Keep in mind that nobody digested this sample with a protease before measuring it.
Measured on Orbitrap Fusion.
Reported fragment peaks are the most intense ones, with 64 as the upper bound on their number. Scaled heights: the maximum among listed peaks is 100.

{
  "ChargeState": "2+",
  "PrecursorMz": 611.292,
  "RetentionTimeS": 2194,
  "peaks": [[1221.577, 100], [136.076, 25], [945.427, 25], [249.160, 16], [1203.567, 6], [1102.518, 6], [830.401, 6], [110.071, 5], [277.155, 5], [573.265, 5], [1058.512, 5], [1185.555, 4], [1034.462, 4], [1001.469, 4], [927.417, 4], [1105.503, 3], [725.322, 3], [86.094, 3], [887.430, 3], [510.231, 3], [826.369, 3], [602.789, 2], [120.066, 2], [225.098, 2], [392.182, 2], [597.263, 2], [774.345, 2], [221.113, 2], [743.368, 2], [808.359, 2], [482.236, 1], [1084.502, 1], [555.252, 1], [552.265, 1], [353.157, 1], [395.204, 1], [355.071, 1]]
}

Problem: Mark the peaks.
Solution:
120.066,y1 +T
221.113,y2 +T
573.265,y6
743.368,y8 +GI
830.401,y9 +S
945.427,y10 +D
1058.512,y11 +L
277.155,b2 +YL
392.182,b3 +D
1001.469,b10
1102.518,b11 +T
555.252,y6-H2O
927.417,y10-H2O
1084.502,b11-H2O
249.160,a2
1221.577,prec
225.098,internal-HS
353.157,internal-HSGA
395.204,internal-SGIH
86.094,immonium L/I
110.071,immonium H
136.076,immonium Y

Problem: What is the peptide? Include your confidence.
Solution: YLDSGIHSGATT, 0.99

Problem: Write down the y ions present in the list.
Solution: y1, y2, y6, y8, y9, y10 and y11.

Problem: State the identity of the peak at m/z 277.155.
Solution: mz=277.155; ion=b2; description=the first 2 residues (YL), charge 1+